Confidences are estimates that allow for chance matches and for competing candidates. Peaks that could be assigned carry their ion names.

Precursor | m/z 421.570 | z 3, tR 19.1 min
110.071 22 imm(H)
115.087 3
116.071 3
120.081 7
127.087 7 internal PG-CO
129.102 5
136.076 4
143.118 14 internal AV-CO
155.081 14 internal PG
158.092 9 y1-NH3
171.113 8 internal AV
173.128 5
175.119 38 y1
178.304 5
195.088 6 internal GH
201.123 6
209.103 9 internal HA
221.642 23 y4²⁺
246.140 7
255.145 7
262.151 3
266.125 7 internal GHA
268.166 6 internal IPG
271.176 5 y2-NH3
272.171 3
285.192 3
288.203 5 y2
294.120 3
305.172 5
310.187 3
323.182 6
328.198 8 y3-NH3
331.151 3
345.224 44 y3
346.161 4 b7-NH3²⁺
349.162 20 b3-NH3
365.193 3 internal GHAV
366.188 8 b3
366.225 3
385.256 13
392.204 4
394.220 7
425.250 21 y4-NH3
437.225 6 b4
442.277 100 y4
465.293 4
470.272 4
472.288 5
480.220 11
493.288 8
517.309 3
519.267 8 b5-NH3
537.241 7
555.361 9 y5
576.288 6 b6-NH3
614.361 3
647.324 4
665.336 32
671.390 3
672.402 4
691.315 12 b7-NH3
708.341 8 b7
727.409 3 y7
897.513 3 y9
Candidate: (carb)-KGHAVGDIPGIR (confidence 80%) or K(carb)GHAVGDIPGIR (confidence 10%)
Localization is not certain.
Protein: Small ribosomal subunit protein uS12 (O3P69_017525, D2DT26); Location: 108-119; Protein's organism: Scylla paramamosain

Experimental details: Species of origin: Scylla paramamosain. Cleavage enzyme: trypsin. Fragmentation by HCD; spectra measured on Orbitrap Fusion Lumos.